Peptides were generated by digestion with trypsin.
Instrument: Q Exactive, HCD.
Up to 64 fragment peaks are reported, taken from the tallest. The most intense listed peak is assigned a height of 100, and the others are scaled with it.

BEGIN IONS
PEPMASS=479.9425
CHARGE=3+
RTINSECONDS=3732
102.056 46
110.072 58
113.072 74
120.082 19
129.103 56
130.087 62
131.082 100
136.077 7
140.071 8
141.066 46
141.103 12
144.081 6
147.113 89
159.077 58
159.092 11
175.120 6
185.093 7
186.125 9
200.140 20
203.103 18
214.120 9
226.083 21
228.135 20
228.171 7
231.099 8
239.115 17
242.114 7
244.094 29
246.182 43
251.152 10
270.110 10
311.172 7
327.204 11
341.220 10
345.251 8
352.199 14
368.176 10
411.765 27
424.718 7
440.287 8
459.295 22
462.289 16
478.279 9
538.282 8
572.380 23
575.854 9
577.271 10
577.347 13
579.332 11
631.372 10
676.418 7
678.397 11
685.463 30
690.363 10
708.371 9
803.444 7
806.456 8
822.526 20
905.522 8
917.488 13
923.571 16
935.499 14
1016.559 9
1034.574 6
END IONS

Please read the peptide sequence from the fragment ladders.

The precursor, m/z 479.9425 with charge state 3+, has neutral mass 1436.806 Da.

y series, reading in from the C-terminus, initial value water plus a proton (19.018):
y1 147.113: +128.095 = K
y2 246.182: +99.069 = V
y3 345.251: +99.069 = V
y4 459.295: +114.044 = N
y5 572.380: +113.085 = L/I
y6 685.463: +113.083 = L/I
y7 822.526: +137.063 = H
y8 923.571: +101.045 = T
From the final y ion to the full peptide (MH+): 514.24 = an open gap

Sequence with mass gaps: <gap 514.24>THLLNVVK. L stands for leucine or isoleucine, which have the same mass.

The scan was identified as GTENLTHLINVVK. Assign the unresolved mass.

514.24 = GTENL (calculated 514.239)
Calculated mass 1436.799 Da; observed 1436.806 Da.

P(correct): 99%
Fragment assignments: 102.056 = imm. E | 110.072 = imm. H | 129.103 = y1-H2O | 130.087 = y1-NH3 | 131.082 = a2 | 141.066 = b2-H2O | 147.113 = y1 | 159.077 = b2 | 186.125 = int(NV-CO) | 200.140 = int(NL-CO) | 203.103 = int(TE-CO) | 214.120 = int(NV) | 226.083 = int(EN-H2O) | 228.135 = int(NL) | 228.171 = y2-H2O | 231.099 = int(TE) | 239.115 = int(TH) | 244.094 = int(EN) | 246.182 = y2 | 251.152 = int(HL) | 270.110 = b3-H2O | 327.204 = int(INV) | 341.220 = int(LIN) | 345.251 = y3 | 352.199 = int(LTH) | 368.176 = b7-H2O^2 | 411.765 = y7^2 | 424.718 = b8-H2O^2 | 440.287 = int(LINV) | 459.295 = y4 | 462.289 = y8^2 | 478.279 = int(HLIN) | 538.282 = b10-H2O^2 | 572.380 = y5 | 575.854 = y10^2 | 631.372 = y11-H2O^2 | 685.463 = y6 | 822.526 = y7 | 923.571 = y8